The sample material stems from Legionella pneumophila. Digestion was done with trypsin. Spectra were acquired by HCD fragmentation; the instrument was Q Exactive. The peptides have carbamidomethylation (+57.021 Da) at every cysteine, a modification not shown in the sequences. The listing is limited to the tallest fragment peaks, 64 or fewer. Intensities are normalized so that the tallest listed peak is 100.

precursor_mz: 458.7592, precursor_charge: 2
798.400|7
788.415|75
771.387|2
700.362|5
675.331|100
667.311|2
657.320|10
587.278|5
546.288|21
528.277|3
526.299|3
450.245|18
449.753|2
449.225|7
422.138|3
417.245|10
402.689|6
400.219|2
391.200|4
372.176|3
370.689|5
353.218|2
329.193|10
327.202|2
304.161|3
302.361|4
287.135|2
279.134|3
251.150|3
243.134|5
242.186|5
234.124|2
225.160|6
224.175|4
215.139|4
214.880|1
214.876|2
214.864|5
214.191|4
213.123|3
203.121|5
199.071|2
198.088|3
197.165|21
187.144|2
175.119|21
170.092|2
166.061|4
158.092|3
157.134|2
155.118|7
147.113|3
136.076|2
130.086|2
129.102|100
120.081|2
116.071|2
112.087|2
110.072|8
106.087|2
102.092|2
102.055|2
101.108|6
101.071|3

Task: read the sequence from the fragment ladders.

The uncharged mass of the precursor at m/z 458.7592 (2+) is 915.504 Da.

y fragments, read from the C-terminus, starting with one water and one proton (19.018):
y1 175.119: +156.101 = R
y2 304.161: +129.042 = E
y3 417.245: +113.084 = L/I
y4 546.288: +129.043 = E
y5 675.331: +129.043 = E
y6 788.415: +113.084 = L/I
MH+ - last y ion: 128.10 = K

Match: KIEELER, calculated mass 915.503 Da. The steps do not tell L from I, so the letters chosen there are not shown by the ladders.

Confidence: 0.99
Assignments: 101.108 is a1, 102.055 is imm E, 112.087 is imm R-NH3, 158.092 is y1-NH3, 175.119 is y1, 214.191 is a2, 215.139 is IE-CO internal, 224.175 is b2-H2O, 225.160 is b2-NH3, 242.186 is b2, 243.134 is IE internal, 287.135 is y2-NH3, 304.161 is y2, 353.218 is b3-H2O, 372.176 is IEE internal, 400.219 is y3-NH3, 417.245 is y3, 449.753 is parent-H2O(2+), 450.245 is parent-NH3(2+), 528.277 is y4-H2O, 546.288 is y4, 657.320 is y5-H2O, 675.331 is y5, 771.387 is y6-NH3, 788.415 is y6